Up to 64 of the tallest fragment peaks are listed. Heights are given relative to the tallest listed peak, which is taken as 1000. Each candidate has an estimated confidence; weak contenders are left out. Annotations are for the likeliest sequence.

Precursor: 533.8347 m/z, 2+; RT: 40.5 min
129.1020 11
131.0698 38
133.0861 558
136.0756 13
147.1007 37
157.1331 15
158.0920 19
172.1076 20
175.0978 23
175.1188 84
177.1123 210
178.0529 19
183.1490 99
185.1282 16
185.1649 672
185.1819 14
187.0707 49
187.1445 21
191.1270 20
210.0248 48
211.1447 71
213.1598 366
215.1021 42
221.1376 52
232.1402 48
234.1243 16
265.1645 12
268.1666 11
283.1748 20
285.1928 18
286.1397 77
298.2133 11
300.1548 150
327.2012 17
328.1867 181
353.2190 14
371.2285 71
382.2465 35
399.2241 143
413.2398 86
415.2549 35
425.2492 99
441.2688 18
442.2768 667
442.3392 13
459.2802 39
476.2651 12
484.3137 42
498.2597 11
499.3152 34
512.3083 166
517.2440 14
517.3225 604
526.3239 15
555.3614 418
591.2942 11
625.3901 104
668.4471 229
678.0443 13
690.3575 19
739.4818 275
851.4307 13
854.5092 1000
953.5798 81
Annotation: y1 = 175.12 | y2 = 232.14 | y4 = 442.28 | y5 = 555.36 | y6 = 668.45 | y7 = 739.48 | y8 = 854.51 | y9 = 953.58 | b2 = 213.16 | b3 = 328.19 | b4 = 399.22 | b5 = 512.31 | b6 = 625.39 | y1-NH3 = 158.09 | y4-NH3 = 425.25 | a2 = 185.16 | a4 = 371.23 | a5 = 484.31 | internal AL-CO = 157.13 | internal LP-CO = 183.15 | internal AL = 185.13 | internal DA = 187.07 | internal LP = 211.14 | internal VD = 215.10 | internal PIG = 268.17 | internal VDA = 286.14 | internal ALL = 298.21 | internal DAL = 300.15 | internal DALL = 413.24
Possible identities:
1. IVDALLPIGR	confident, 99%
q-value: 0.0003; Taxon: Dictyostelium discoideum

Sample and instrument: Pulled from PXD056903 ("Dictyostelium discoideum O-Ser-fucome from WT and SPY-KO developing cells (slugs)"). Biological source: Dictyostelium discoideum. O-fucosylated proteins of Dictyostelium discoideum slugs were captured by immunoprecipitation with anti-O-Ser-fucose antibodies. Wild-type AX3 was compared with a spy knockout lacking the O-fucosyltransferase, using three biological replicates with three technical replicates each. Conditions of this sample: strain: AX3; genotype: wild type; treatment: immunoprecipitation with anti-O-Ser-fucose antibody; extract: anti-FOS immunoprecipitate. Digestion of the proteins employed trypsin. Fragment spectra were generated by HCD and measured on Q Exactive Plus.